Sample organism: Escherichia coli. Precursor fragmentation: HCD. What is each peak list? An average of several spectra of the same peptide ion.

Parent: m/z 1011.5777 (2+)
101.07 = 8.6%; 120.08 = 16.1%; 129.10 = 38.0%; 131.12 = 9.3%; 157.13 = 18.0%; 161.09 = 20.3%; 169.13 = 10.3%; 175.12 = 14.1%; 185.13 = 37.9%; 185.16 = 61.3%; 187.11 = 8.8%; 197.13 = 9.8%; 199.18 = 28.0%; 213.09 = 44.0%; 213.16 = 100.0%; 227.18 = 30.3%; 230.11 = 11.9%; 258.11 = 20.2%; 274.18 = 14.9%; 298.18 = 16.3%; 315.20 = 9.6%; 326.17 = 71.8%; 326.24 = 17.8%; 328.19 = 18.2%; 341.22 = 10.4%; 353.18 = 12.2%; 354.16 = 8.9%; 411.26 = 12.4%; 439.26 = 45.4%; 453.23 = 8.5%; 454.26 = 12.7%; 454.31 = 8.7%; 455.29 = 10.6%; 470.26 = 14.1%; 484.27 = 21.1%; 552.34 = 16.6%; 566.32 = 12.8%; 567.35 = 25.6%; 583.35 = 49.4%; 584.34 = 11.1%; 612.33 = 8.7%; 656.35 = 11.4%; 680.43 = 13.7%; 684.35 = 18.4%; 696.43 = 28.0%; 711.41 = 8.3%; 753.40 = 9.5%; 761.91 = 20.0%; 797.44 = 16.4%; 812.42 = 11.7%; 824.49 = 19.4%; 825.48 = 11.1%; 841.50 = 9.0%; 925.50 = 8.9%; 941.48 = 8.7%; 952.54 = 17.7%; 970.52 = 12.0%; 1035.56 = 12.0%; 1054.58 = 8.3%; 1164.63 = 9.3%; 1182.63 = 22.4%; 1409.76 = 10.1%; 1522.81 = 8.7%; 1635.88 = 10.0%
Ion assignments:
b2	213.16
int(PDI)	326.17
a2	185.16
b5	583.35
int(PDII)	439.26
b6	696.43
b10	1182.63
int(IQEL)	484.27
y2	161.09
b13++	761.91
b7	824.49
b3	326.24
b8	952.54
int(PDIII)	552.34
y3	274.18
int(VIQE)	470.26
b5-NH3	566.32
int(KPDI)	454.26
b5 isotope	584.34
int(DIII)	455.29
int(VIQ)	341.22
b14	1635.88
b13-NH3++	753.40
b10-H2O	1164.63
b4	454.31
b13	1522.81
immonium Q	101.07
y13-H2O++	711.41
Rank 1: LVIQELQQTEKPDIIIAA
Conf.: 0.99
Other possibilities: n/a
Mods: none | Formula: C91H156N22O29 | Calculated mass: 2021.1409 Da | Intensity explained: 54% | Cleavages seen: 12 of 17 | Source protein: Protein UshA (ushA, P07024) | Protein positions: 198-215 | Protein's organism: Escherichia coli